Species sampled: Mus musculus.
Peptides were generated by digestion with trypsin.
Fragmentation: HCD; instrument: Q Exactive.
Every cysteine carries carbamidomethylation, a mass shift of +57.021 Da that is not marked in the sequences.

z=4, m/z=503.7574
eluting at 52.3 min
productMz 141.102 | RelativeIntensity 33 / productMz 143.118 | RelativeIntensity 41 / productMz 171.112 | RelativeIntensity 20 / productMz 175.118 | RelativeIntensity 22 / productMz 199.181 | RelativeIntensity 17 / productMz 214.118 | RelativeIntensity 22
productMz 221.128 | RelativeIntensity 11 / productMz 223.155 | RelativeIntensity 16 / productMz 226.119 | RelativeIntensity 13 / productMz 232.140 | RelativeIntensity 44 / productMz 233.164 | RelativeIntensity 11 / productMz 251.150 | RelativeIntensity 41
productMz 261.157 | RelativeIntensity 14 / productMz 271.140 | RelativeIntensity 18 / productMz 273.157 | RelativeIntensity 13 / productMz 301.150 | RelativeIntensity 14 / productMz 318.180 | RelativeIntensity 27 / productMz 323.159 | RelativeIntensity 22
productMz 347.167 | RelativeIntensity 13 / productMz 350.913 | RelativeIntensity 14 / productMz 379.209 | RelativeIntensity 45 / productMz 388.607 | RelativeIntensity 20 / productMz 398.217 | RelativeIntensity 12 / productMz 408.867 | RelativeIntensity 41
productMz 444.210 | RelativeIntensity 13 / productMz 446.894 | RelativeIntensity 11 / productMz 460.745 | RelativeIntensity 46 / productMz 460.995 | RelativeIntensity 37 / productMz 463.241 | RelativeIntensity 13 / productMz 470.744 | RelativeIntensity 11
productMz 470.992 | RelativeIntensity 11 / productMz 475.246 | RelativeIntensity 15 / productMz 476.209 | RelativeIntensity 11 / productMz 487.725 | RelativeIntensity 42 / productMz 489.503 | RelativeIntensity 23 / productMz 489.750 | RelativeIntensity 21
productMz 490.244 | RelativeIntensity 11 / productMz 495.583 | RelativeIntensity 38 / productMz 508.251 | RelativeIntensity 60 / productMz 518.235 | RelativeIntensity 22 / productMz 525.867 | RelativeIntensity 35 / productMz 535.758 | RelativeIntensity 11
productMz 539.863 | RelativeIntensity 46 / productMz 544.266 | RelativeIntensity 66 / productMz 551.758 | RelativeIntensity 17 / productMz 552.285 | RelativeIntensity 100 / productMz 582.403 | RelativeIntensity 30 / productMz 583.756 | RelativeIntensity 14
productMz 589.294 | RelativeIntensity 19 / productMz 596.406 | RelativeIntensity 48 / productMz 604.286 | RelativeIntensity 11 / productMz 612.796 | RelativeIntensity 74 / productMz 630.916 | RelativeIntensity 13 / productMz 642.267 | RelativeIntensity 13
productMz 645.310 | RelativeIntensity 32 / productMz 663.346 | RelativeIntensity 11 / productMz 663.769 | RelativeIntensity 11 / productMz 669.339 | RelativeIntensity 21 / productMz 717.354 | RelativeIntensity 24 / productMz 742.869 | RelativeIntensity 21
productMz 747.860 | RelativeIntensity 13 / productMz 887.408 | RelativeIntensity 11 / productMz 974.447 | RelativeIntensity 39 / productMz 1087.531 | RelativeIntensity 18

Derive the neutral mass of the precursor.
2011.000 Da. Working: subtract the proton mass 1.00728 from the m/z, then multiply by 4.

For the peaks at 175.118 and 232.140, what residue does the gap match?
The gap equals 57.022 and corresponds to glycine (G), which has a residue mass of 57.021.

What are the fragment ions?
175.12 y1 +R, 232.14 y2 +G, 379.21 y3 +F, 508.25 y4 +E, 645.31 y5 +H, 323.16 y5++, 887.41 y7 +NQ, 444.21 y7++, 974.45 y8 +S, 487.73 y8++, 1087.53 y9 +L, 544.27 y9++, 612.80 y10++ +H, 408.87 y10+++, 669.34 y11++ +L, 742.87 y12++ +F, 495.58 y12+++, 552.29 y14+++ +GI, 490.24 y4-H2O, 535.76 y9-NH3++, 604.29 y10-NH3++, 143.12 GI-CO internal, 171.11 GI internal, 223.16 LH-CO internal, 233.16 IF-CO internal, 251.15 LH internal, 261.16 IF internal, 318.18 GIF internal, 398.22 FLH internal

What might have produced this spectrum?
DK[GG]GIFLHLSNQHEFGR [confident, 99%]